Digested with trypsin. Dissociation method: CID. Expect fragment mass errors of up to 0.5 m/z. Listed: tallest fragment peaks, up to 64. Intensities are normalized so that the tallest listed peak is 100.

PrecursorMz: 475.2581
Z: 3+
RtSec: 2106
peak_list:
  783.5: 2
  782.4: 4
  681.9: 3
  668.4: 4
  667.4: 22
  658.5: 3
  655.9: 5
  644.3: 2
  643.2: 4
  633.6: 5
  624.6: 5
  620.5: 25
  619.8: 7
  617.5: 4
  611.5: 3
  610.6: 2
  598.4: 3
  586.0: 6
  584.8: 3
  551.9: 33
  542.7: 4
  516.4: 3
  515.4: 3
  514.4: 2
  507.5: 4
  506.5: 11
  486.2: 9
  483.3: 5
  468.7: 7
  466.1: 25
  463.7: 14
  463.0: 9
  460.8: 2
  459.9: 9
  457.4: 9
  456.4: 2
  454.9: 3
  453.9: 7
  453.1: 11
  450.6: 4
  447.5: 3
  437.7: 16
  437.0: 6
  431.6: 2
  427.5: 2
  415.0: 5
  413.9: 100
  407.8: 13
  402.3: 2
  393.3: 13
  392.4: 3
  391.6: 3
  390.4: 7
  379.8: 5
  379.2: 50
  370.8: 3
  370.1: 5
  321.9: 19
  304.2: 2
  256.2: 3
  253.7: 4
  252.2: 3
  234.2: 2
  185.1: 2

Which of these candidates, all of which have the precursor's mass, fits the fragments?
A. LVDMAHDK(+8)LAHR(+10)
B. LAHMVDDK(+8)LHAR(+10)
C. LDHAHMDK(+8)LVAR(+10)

Option: B; peptide: LAHMVDDK(+8)LHAR(+10). Looking at matched b and y ions, we get 16 for A, 19 for B and 9 for C.

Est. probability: 0.99
Marked peaks: 413.9 y10 3+ or b11 3+ | 379.2 y6 2+ | 551.9 y9 2+ | 620.5 y10 2+ or b11 2+ | 667.4 b6 | 321.9 y5 2+ | 437.7 y11 3+ | 393.3 y3 | 506.5 y4 | 453.1 b4 | 459.9 b8 2+ | 486.2 y8 2+ | 507.5 y4 isotope | 782.4 b7 | 668.4 b6 isotope | 256.2 y2 | 783.5 b7 isotope